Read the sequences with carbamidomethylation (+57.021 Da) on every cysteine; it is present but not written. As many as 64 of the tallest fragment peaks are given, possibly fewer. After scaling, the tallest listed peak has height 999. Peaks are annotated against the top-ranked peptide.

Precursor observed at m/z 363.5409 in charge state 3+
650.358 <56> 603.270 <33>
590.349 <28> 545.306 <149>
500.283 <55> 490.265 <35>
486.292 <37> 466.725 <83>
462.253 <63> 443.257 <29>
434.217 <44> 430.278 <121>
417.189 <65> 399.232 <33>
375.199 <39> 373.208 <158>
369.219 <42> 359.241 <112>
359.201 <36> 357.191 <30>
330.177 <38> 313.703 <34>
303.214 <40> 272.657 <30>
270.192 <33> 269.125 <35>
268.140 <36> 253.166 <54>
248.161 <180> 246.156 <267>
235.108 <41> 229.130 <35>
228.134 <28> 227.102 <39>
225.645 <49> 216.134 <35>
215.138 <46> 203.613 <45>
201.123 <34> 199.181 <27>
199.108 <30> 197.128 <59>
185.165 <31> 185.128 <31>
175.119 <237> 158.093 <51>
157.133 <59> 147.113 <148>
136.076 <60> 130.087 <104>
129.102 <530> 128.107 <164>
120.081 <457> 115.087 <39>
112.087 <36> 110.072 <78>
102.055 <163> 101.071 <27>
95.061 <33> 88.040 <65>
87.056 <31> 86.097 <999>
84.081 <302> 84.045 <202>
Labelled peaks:
| m/z | ion |
|---|---|
| 175.119 | y1 +R |
| 246.156 | y2 +A |
| 359.241 | y3 +I |
| 430.278 | y4 +A |
| 545.306 | y5 +D |
| 216.134 | b2 +SK |
| 330.177 | b3 +N |
| 443.257 | b4 +L |
| 272.657 | b5^2 +T |
| 158.093 | y1-NH3 |
| 229.130 | y2-NH3 |
| 199.108 | b2-NH3 |
| 84.081 | imm. K-NH3 |
| 86.097 | imm. L/I |
| 87.056 | imm. N |
| 88.040 | imm. D |
| 112.087 | imm. R-NH3 |
Top candidate: SKNLTDAIAR (0.99)
Modified residues: none
Elemental formula: C45H81N15O16
Error: +2.1 ppm
Share of listed intensity explained: 41%
Order not fixed by the main ion series: S1-K2

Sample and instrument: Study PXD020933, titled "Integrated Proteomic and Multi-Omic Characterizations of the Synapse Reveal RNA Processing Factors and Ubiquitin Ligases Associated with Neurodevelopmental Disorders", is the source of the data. The study covers Homo sapiens and Mus musculus. The study maps the composition of the excitatory synapse by proteomics of postsynaptic density (PSD) preparations from human iPSC-derived induced neurons and third-trimester fetal human cortex. It also maps the interactors of the neurodevelopmental disorder proteins CUL3 and DDX3X by immunoprecipitation from adult mouse cortex, with IgG as control. Recorded for this sample: strain: hiPSC-derived induced neurons; material: induced neurons; time: 3 weeks; extract: postsynaptic density fraction. Peptides were generated by digestion with trypsin. MS/MS on Q Exactive, fragmentation by HCD.